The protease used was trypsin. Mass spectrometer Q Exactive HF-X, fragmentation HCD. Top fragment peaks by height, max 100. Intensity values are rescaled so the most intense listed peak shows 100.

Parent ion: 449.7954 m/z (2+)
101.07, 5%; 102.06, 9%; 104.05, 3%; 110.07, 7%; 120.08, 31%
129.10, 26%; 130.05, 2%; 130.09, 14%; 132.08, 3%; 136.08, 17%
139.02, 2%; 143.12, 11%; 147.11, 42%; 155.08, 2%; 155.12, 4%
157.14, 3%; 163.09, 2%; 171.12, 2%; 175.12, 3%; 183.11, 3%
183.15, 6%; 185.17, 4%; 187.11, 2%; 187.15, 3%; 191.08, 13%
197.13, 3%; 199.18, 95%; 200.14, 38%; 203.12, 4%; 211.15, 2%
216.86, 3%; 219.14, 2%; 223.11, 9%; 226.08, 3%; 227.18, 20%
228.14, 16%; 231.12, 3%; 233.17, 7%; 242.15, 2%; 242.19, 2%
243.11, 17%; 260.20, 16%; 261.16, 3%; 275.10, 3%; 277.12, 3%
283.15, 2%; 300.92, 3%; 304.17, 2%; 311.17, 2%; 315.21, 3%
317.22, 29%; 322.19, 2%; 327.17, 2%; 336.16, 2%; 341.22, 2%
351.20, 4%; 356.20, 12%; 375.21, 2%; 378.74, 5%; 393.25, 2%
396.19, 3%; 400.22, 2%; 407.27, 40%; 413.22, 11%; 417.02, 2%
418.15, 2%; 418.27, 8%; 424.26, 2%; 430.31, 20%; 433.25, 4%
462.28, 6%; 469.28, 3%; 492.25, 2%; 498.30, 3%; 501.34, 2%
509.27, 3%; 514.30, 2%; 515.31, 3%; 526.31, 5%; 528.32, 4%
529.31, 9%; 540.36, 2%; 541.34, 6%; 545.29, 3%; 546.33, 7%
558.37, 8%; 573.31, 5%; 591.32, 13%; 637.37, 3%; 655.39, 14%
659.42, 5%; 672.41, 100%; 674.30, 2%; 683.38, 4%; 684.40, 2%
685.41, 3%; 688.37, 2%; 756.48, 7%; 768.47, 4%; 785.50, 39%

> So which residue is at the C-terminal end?
Lysine, symbol K.

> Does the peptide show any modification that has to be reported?
No reportable modification.

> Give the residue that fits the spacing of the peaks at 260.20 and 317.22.
With a residue mass of 57.02, glycine (G) matches the gap of 57.02.

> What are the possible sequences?
LLNQIGLK (99%)

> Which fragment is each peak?
101.07 → immonium Q
129.10 → y1-H2O
130.09 → y1-NH3
143.12 → int(IG-CO)
147.11 → y1
171.12 → int(IG)
199.18 → a2
200.14 → int(LN-CO)
227.18 → b2
228.14 → int(LN)
242.15 → int(QI)
242.19 → y2-H2O
243.11 → int(NQ)
260.20 → y2
317.22 → y3
341.22 → b3
356.20 → int(LNQ)
393.25 → y7++
413.22 → int(NQIG)
430.31 → y4
469.28 → b4
541.34 → y5-NH3
558.37 → y5
655.39 → y6-NH3
672.41 → y6
768.47 → y7-NH3
785.50 → y7
Further peaks fit a co-eluting peptide: KSVFEPLQTGIK/3 at m/z 449.60, with b3 315.21, y4 418.27, b4 462.28, y5 546.33, b5 591.32, y6 659.42, b6 688.37, y7 756.48